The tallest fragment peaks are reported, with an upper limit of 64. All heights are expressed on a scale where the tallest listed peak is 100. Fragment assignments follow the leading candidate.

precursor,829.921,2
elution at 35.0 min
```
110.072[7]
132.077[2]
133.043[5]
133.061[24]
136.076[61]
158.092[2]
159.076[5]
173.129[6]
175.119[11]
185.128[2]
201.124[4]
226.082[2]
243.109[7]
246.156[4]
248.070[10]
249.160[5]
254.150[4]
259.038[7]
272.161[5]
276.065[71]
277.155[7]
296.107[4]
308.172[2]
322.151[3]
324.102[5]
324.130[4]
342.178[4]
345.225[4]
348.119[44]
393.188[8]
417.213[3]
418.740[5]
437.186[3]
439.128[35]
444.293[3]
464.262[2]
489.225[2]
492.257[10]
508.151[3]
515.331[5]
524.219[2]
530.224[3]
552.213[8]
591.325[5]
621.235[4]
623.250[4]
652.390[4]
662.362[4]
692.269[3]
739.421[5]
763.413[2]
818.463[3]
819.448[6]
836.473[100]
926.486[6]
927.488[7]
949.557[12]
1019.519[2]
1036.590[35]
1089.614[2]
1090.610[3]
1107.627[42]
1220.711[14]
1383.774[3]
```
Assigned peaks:
* 110.07 = H immonium
* 133.04 = C(cam) immonium
* 136.08 = Y immonium
* 158.09 = y1-NH3
* 159.08 = internal AS
* 173.13 = internal SI-CO
* 175.12 = y1
* 185.13 = internal LA
* 201.12 = internal SI
* 246.16 = y2
* 248.07 = a2
* 249.16 = internal YL-CO
* 254.15 = internal LAS-H2O
* 272.16 = internal LAS
* 276.07 = b2
* 277.16 = internal YL
* 296.11 = internal C[Carbamidomethyl]Y-CO
* 308.17 = internal HAV
* 322.15 = internal PSH
* 324.10 = internal C[Carbamidomethyl]Y
* 345.23 = y3
* 393.19 = internal PSHA
* 418.74 = y8^2
* 437.19 = internal C[Carbamidomethyl]YL
* 439.13 = b3
* 444.29 = y4
* 492.26 = internal PSHAV
* 515.33 = y5
* 524.22 = a4
* 552.21 = b4
* 591.33 = internal PSHAVV
* 623.25 = b5
* 652.39 = y6
* 692.27 = b6-H2O
* 739.42 = y7
* 818.46 = y8-H2O
* 819.45 = y8-NH3
* 836.47 = y8
* 949.56 = y9
* 1036.59 = y10
* 1089.61 = y11-H2O
* 1090.61 = y11-NH3
* 1107.63 = y11
* 1220.71 = y12
* 1383.77 = y13
Shortlist:
  DC[Carbamidomethyl]YLASIPSHAVVAR, probability 99%
Bond coverage: 13 of 14

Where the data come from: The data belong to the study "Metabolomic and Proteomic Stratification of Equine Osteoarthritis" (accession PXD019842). Source organism: Equus caballus. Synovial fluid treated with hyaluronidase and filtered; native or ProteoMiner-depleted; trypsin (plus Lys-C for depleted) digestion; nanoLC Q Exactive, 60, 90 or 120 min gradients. Sample conditions: material: synovial fluid; extract: native (no depletion). Enzyme used for proteolysis: trypsin. What were the spectra measured on? Q Exactive.